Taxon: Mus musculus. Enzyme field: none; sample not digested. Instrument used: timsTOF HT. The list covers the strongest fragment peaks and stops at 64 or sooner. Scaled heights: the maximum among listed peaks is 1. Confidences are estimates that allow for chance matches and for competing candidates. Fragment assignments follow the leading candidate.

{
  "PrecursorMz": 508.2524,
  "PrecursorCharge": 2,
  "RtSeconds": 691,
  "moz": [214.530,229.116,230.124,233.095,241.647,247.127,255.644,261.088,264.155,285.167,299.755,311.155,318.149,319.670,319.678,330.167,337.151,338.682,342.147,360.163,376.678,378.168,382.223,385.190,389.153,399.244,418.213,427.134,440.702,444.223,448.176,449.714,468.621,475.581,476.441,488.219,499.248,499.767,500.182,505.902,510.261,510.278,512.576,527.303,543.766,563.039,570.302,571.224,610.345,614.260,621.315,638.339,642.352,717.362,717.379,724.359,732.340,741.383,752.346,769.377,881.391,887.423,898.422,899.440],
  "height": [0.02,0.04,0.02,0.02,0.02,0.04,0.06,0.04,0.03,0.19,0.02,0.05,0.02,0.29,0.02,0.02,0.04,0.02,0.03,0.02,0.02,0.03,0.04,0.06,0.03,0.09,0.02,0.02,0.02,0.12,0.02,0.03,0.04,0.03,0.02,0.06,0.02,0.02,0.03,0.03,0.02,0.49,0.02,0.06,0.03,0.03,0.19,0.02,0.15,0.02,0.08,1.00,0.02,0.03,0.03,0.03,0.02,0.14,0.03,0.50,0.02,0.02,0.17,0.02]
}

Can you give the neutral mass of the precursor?
The calculation (m/z − 1.00728) × 2 returns 1014.490 Da.

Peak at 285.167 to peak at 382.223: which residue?
A residue mass of 97.053, that of proline (P), matches the observed gap of 97.056.

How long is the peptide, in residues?
9 residues long.

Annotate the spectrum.
229.116 y2-H2O
233.095 internal ME-CO
247.127 y2
255.644 b5²⁺
261.088 internal ME
285.167 b3
311.155 b6-NH3²⁺
319.670 b6²⁺
360.163 y3-H2O
376.678 b7-NH3²⁺
378.168 y3
382.223 b4
385.190 b7²⁺
440.702 b8-H2O²⁺
449.714 b8²⁺
488.219 y4-H2O
499.248 precursor-H2O²⁺
510.278 b5
610.345 a6
614.260 internal PQQME
621.315 b6-NH3
638.339 b6
741.383 a7
752.346 b7-NH3
769.377 b7
881.391 b8-NH3
898.422 b8

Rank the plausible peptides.
RGAPQQMEV (99%)

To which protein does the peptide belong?
Far upstream element (FUSE) binding protein 3 (Fubp3, Q3TIX6), residues 408 to 416.